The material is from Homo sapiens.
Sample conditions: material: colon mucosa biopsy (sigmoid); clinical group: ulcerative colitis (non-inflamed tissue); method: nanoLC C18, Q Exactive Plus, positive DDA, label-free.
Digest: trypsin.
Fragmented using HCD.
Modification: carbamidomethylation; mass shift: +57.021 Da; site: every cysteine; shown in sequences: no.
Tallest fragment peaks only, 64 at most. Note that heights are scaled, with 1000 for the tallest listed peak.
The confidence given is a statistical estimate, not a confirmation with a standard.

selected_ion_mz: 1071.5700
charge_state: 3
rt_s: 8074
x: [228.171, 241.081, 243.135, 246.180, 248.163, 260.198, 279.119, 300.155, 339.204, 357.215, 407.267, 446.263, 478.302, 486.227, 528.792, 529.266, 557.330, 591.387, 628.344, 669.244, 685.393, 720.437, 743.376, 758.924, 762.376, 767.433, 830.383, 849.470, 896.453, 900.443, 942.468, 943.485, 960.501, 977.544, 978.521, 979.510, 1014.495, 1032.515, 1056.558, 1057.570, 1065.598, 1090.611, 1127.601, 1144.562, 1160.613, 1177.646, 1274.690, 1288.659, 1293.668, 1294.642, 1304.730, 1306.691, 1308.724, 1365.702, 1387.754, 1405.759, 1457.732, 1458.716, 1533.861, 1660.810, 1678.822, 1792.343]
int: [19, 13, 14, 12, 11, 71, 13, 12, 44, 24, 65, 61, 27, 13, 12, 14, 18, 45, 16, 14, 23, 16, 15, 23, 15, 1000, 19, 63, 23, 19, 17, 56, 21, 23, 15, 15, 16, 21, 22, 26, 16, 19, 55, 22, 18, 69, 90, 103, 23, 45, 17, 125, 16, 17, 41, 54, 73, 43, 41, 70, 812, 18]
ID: [-17.0265]-QDVDNASLARLDLERKVESLQEEIAFLK
Posterior probability: 90%
Also possible: none found
PTMs: cyclisation to pyroglutamate on the N-terminus | Matched intensity: 49% | Bond coverage: 13 of 27 | Measured neutral mass: 3211.688 Da
Ions assigned: y2 +LK 260.198; y3 +F 407.267; y4 +A 478.302; y5 +I 591.387; y6 +E 720.437; y7 +E 849.470; y8 +Q 977.544; y9 +L 1090.611; y10 +S 1177.646; y11 +E 1306.691; y12 +V 1405.759; y13 +K 1533.861; y13^2+ 767.433; b14^2+ 762.376; y8-NH3 960.501; y10-NH3 1160.613; y12-H2O 1387.754; y13-NH3^2+ 758.924; internal KV 228.171; internal LE 243.135; internal KVE-H2O 339.204; internal KVE 357.215